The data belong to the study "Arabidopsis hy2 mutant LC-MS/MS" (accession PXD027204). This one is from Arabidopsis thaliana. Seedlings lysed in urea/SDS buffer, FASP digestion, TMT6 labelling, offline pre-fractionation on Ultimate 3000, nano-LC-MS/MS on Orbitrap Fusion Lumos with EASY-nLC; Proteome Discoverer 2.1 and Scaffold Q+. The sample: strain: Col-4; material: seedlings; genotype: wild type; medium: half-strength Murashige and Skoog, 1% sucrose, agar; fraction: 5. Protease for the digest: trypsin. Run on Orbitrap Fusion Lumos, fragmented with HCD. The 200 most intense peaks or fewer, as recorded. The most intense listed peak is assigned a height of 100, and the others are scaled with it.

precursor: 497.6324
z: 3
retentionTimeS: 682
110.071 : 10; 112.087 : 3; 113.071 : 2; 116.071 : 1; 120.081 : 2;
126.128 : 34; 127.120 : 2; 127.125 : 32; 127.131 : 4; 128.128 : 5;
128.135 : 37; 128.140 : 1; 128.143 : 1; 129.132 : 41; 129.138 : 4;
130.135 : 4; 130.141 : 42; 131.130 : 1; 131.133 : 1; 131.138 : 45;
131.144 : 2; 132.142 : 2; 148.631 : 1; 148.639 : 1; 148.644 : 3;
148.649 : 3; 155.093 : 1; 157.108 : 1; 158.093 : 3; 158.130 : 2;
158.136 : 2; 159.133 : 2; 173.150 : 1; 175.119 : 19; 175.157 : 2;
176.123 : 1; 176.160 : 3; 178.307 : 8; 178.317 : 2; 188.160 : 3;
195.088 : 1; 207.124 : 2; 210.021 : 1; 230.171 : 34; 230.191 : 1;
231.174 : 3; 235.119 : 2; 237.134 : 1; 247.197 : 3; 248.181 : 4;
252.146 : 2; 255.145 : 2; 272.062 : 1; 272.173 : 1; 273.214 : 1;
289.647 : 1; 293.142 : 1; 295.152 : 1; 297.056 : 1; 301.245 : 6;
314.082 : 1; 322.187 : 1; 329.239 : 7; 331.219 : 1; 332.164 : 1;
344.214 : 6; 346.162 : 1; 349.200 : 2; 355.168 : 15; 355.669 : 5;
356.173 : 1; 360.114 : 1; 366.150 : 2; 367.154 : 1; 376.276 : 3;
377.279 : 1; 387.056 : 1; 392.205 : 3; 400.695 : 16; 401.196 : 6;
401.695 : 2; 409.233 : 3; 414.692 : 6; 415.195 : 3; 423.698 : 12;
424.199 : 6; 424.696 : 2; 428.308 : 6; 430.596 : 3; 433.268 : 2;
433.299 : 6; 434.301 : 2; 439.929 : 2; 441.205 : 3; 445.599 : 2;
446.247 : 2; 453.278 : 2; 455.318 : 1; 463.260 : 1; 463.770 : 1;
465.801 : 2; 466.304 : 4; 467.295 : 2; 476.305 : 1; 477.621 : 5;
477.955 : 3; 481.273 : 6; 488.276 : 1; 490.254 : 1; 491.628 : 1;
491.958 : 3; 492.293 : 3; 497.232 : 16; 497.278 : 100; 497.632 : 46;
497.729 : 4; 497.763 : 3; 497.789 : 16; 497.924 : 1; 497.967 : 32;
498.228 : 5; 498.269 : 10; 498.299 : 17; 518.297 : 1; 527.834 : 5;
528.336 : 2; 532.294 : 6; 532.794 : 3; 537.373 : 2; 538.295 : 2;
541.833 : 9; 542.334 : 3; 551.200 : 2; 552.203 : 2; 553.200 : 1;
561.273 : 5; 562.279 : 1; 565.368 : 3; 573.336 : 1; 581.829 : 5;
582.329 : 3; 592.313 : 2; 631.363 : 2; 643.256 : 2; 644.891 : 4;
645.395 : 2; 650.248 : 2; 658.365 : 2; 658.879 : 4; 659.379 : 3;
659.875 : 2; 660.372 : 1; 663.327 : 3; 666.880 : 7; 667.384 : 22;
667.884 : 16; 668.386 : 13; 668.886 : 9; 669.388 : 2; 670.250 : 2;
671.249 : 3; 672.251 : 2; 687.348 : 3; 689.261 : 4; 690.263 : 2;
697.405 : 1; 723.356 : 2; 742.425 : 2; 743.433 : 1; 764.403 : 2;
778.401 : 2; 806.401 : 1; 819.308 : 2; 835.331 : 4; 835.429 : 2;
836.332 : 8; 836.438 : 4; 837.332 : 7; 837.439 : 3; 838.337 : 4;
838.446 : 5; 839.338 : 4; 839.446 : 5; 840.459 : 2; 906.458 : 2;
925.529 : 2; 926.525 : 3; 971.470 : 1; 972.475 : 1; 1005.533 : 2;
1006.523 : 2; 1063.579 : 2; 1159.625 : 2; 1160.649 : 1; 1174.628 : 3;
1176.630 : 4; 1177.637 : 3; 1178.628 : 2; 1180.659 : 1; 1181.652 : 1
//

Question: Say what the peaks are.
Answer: 497.632 is precursor+++ | 131.138 is tag reporter | 130.141 is tag reporter | 129.132 is tag reporter | 128.135 is tag reporter | 126.128 is tag reporter | 230.171 is tag ion | 127.125 is tag reporter | 175.119 is y1 | 110.071 is imm H | 541.833 is b5++ | 329.239 is b1 | 428.308 is b2 | 532.294 is y6++ | 301.245 is a1 | 128.128 is tag reporter | 581.829 is y7++ | 130.135 is tag reporter | 127.131 is tag reporter | 129.138 is tag reporter | 565.368 is b3 | 492.293 is precursor-NH3+++ iso1 | 582.329 is y7++ iso1 | 491.958 is precursor-NH3+++ | 112.087 is imm R-NH3 | 409.233 is y3 | 158.093 is y1-NH3 | 542.334 is b5++ iso1 | 926.525 is y5 | 392.205 is y3-NH3 | 231.174 is tag ion iso1 | 532.794 is y6++ iso1 | 131.144 is tag reporter | 537.373 is a3 | 132.142 is tag reporter iso1 | 1063.579 is y6 | 127.120 is tag reporter | 128.140 is tag reporter | 295.152 is y2-NH3 | 157.108 is y1-H2O | 491.628 is precursor-H2O+++ | 176.123 is y1 iso1 | 131.133 is tag reporter | 128.143 is tag reporter | 131.130 is tag reporter

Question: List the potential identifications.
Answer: [TMT6plex]-VVHC[Carbamidomethyl]K[TMT6plex]PHR [high, 99%]

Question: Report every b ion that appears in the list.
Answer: b1, b2, b3 and b5.

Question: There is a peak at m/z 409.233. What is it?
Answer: m/z 409.233: y3, the last 3 residues (PHR), charge 1+.